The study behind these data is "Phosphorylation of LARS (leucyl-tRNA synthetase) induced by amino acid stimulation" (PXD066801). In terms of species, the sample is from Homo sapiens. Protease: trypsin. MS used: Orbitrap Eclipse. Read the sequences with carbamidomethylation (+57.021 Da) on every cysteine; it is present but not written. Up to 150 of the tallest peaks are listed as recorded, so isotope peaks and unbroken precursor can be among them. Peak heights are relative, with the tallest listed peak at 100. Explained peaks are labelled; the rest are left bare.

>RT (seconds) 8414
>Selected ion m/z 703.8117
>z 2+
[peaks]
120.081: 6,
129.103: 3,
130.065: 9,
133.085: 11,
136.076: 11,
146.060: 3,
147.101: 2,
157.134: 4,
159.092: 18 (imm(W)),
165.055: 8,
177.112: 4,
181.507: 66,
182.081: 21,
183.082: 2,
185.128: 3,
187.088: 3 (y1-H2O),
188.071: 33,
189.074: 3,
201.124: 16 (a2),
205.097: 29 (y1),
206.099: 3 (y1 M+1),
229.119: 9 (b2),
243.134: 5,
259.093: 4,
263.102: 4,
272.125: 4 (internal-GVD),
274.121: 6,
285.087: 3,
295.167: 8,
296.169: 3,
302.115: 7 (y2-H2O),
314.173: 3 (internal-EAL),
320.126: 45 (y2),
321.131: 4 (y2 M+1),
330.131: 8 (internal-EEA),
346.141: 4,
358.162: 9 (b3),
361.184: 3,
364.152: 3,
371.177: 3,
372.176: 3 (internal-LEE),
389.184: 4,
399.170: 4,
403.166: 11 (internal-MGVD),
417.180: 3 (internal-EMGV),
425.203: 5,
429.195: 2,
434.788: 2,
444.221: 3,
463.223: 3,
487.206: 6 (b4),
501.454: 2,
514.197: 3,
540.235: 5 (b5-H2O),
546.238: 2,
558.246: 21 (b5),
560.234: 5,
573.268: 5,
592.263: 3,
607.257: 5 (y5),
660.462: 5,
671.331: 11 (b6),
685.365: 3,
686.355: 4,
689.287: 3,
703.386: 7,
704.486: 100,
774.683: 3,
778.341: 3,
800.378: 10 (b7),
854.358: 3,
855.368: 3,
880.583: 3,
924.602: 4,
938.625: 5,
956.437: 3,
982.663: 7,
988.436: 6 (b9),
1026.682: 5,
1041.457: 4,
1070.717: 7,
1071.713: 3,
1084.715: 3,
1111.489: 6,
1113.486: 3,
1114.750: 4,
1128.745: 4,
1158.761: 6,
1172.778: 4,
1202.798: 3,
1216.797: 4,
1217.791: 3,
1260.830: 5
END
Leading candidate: DLEEALEMGVDW (confidence 99%)
Mods: none | Monoisotopic mass: 1405.6071 Da | Intensity explained: 33% | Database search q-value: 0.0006 | Protein match: RNA-splicing ligase RtcB homolog (RTCB, Q9Y3I0) | Protein positions: 167-178 | Protein's organism: Homo sapiens | Measured neutral mass: 1405.609 Da | Specificity: one end was not made by the enzyme | Order not fixed by the main ion series: D1-L2, M8-G9